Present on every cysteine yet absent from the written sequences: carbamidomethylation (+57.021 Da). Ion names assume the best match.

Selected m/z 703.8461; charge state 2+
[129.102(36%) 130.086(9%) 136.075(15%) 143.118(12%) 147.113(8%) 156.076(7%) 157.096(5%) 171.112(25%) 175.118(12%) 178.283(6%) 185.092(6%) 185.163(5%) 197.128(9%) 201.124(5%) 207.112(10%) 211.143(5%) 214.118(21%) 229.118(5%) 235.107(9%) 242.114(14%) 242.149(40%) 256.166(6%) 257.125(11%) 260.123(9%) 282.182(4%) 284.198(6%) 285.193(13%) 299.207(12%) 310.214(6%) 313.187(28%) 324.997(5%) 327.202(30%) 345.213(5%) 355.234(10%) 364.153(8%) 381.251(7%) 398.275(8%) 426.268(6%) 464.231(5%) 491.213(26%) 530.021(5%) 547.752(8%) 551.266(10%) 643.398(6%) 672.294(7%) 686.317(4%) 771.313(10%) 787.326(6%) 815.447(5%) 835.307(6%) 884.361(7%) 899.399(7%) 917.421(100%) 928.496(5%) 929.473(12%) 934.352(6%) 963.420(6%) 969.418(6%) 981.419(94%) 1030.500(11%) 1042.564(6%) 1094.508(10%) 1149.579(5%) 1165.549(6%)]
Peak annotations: nothing assigned
Candidate peptides: unknown

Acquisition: Recorded for this sample: organism: Meandrina meandrites; material: coral nubbin (tissue with skeleton). Peptides were produced with trypsin as the protease. Data were collected on Orbitrap Fusion Lumos.